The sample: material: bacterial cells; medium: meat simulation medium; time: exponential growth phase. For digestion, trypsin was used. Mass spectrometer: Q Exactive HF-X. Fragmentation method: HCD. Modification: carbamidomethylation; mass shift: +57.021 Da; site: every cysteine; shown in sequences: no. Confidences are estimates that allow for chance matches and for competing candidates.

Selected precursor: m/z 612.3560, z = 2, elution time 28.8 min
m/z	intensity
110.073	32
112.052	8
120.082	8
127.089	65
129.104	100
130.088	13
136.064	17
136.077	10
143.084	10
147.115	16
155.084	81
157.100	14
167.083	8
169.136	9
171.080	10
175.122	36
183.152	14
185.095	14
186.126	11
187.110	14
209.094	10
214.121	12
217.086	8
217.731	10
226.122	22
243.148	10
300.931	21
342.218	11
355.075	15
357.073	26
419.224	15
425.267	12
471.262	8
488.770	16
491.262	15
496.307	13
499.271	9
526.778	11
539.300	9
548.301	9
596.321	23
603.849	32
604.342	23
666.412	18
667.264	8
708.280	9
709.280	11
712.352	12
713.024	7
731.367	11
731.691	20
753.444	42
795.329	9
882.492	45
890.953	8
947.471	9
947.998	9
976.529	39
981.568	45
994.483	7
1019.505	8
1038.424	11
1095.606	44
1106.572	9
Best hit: KNVESGIAHIR
Confidence: 0.99
Mods: none | Mass error: +15.7 ppm | Explained intensity: 30% | Cleavages seen: 8 of 10 | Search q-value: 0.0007 | From protein: Small ribosomal subunit protein uS11 (rpsK, A0A1D2KGU2) | Residues: 14-24 | Precursor neutral mass: 1222.697 Da | Order taken from the database: G6-I7, H9-I10
Peak identities: 175.122 = y1, 425.267 = y3, 496.307 = y4, 666.412 = y6, 753.444 = y7, 882.492 = y8, 981.568 = y9, 1095.606 = y10, 548.301 = y10(2+), 243.148 = b2, 342.218 = b3, 471.262 = b4, 539.300 = y10-18(2+), 226.122 = b2-17, 110.073 = imm(H)